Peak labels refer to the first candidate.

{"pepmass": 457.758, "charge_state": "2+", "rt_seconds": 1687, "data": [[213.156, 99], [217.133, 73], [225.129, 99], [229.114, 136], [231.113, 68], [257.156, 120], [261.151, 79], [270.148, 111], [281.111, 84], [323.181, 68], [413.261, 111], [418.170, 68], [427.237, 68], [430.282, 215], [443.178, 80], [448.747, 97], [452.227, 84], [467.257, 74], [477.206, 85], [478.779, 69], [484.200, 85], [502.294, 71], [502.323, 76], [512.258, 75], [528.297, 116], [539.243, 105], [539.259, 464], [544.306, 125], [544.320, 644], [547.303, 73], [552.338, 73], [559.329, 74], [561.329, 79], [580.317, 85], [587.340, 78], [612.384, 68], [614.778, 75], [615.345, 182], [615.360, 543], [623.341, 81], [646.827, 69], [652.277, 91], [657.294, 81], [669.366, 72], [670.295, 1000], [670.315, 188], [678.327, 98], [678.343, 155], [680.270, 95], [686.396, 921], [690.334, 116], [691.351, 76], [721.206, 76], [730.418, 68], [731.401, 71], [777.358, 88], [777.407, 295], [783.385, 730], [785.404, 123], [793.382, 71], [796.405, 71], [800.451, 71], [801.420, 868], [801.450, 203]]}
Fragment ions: {"430.282": "y4+", "544.320": "y5+", "615.360": "y6+", "686.396": "y7+", "801.420": "y8+", "229.114": "b2+", "669.366": "b7+", "539.243": "b6-NH3+", "448.747": "p-H2O++"}
Sequence: LDAANALAR (99%)
Mods: none
Molecular formula: C38H67N13O13
Intensity explained: 33%
Bond coverage: 6 of 8
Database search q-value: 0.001
Organism: Candidatus Lokiarchaeum
Residues the ladder does not order: A6-L7, A8-R9

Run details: The sample is from Candidatus Lokiarchaeum ossiferum. The sample: material: formaldehyde-crosslinked cell lysate; treatment: anti-Lokiactin antibody pull-down; extract: immunoprecipitation, on-bead digest. Protease used: trypsin. The mass spectrometer used for acquisition was timsTOF HT.